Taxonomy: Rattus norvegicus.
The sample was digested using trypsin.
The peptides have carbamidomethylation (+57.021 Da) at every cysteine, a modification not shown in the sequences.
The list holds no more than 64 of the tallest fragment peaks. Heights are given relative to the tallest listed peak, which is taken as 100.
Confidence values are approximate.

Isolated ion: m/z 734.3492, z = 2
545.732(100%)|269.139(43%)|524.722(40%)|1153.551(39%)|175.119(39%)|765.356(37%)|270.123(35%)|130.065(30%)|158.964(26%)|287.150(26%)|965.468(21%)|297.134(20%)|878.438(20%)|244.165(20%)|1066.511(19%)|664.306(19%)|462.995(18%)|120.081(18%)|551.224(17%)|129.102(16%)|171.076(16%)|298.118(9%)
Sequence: QWSTSLTLTCDR 0.99
Mods: only the fixed ones | Elemental formula: C61H98N18O22S | Precursor mass error: +1.0 ppm | Backbone bonds with an ion: 8 of 11 | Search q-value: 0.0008 | Source protein: Neutrophilic granule protein (Predicted) (Ngp, A6I3E3) | Residues: 106-117 | Taxon: Rattus norvegicus
Assigned peaks: 175.12 is y1, 287.15 is a2, 297.13 is b2-18, 298.12 is b2-17, 551.22 is y4, 664.31 is y5, 765.36 is y6, 878.44 is y7, 965.47 is y8, 1066.51 is y9, 1153.55 is y10